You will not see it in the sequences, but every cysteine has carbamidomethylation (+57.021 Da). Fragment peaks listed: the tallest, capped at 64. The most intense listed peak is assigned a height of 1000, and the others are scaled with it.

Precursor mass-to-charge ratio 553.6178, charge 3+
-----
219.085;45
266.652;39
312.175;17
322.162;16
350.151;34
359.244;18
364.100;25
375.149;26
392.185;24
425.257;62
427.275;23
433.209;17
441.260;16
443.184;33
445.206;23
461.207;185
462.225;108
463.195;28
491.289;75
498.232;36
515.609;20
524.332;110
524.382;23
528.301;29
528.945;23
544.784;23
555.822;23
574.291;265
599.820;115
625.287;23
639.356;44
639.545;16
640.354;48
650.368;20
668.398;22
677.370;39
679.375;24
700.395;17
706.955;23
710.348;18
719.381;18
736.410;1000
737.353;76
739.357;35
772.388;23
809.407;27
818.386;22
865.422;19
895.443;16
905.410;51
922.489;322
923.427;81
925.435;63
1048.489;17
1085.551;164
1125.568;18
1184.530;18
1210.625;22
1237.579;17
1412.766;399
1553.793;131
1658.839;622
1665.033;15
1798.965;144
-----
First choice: DMK[hydroxyisobutyryl]IYWPDVIHR, 80%
Fragment assignments:
736.410,y6
1658.839,prec
1412.766,y10
922.489,y7
574.291,b4
461.207,b3
1085.551,y8
599.820,y9²⁺
524.332,y4
462.225,b6²⁺
923.427,b6
737.353,b5
491.289,internal K[hydroxyisobutyryl]IY
425.257,y3
639.356,y5
677.370,internal K[hydroxyisobutyryl]IYW
498.232,internal WPDV
350.151,internal YW
719.381,y6-NH3
312.175,y2
433.209,a3
895.443,a6

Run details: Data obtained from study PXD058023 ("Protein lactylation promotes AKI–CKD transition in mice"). Organism of origin: Mus musculus. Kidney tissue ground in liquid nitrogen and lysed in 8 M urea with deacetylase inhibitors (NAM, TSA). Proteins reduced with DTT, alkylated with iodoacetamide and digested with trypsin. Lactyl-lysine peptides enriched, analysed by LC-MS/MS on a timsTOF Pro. Sample conditions: material: kidney. The protein sample was treated with trypsin for digestion. For these measurements the instrument was timsTOF Pro. The software merged each recognised isotope cluster into one peak at charge 1.